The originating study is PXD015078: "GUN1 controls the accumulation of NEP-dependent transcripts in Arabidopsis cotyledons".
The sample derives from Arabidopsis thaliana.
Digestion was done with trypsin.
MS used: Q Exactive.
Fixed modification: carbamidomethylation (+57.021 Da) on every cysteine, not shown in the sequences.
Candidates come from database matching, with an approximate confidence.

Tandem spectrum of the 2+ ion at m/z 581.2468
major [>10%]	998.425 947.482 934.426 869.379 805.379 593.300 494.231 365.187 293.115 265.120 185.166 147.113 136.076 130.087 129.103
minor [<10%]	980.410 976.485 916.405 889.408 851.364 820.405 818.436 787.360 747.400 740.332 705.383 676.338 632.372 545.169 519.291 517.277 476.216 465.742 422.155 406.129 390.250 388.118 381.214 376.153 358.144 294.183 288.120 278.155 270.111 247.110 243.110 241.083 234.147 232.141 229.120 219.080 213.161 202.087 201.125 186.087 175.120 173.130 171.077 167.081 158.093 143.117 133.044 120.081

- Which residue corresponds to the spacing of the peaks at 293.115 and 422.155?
  With a residue mass of 129.043, glutamate (E) matches the gap of 129.040.

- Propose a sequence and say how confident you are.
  {"YEEM[+15.9949]VESMK": "near certain, 99%"}

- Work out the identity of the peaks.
  147.113	y(1)
278.155	y(2)
365.187	y(3)
494.231	y(4)
593.300	y(5)
740.332	y(6)
869.379	y(7)
998.425	y(8)
293.115	b(2)
422.155	b(3)
129.103	y(1)-H2O
130.087	y(1)-NH3
476.216	y(4)-H2O
676.338	y(6)-CH4SO
805.379	y(7)-CH4SO
851.364	y(7)-H2O
934.426	y(8)-CH4SO
980.410	y(8)-H2O
265.120	a(2)
201.125	internal VE-CO
219.080	internal SM
229.120	internal VE
358.144	internal EM[+15.9949]V-H2O
376.153	internal EM[+15.9949]V
388.118	internal EEM[+15.9949]-H2O
406.129	internal EEM[+15.9949]
136.076	Imm-Y